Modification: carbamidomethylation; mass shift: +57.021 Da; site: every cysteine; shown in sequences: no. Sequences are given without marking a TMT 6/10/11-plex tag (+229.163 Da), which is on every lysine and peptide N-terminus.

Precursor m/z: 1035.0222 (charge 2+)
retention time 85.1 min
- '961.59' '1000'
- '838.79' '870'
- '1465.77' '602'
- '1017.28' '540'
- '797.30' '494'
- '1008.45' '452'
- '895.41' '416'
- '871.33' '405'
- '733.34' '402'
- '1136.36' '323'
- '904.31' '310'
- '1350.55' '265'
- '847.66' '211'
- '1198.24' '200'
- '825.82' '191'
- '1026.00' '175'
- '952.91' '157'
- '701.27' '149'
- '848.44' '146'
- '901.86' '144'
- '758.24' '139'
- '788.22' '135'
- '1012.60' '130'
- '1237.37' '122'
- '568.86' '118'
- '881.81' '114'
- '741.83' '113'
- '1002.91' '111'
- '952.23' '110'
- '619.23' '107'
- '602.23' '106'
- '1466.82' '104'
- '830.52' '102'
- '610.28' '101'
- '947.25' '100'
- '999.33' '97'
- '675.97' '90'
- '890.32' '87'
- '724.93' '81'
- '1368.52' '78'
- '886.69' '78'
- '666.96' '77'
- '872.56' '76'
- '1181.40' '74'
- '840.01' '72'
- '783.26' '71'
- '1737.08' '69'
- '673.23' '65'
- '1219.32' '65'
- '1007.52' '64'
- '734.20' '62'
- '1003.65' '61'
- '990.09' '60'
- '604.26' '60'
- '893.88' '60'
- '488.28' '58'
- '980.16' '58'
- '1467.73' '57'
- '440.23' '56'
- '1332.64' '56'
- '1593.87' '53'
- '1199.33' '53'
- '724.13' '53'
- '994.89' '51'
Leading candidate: EENVGLHQTLDQTLNE
Confidence in the match: 99%
PTMs: only the fixed ones
Chemical formula: C84[13C]4H142N23[15N]O33
Calculated mass: 2068.0276 Da
Observed mass: 2068.030 Da
Marked peaks:
961.59 → b15 2+
1465.77 → b11
797.30 → b12 2+
1008.45 → b7
871.33 → b6
733.34 → b11 2+
1136.36 → b8
904.31 → b14 2+
1350.55 → b10
1198.24 → y10
1026.00 → prec-H2O 2+
701.27 → b4
758.24 → b5
1237.37 → b9
568.86 → b8 2+
619.23 → b9 2+
602.23 → b3
1466.82 → b11 iso1
675.97 → b10 2+ or y12-H2O 2+
1368.52 → y12
1181.40 → y10-NH3
673.23 → a4
1219.32 → b9-H2O
604.26 → y5
488.28 → b2
1332.64 → b10-H2O
1593.87 → b12
1199.33 → y10 iso1

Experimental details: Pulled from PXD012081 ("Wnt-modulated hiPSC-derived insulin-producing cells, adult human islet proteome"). The sample analysed here came from Homo sapiens. The sample: run type: fraction series; material: hiPSC-derived pancreatic endocrine cells and adult pancreatic islets (mixed in TMT pool); extract: basic pH reversed-phase peptide fraction. Digestion was done with trypsin. These are CID spectra acquired on Orbitrap Fusion. Fragments were measured at unit resolution, so match them within 0.5 m/z.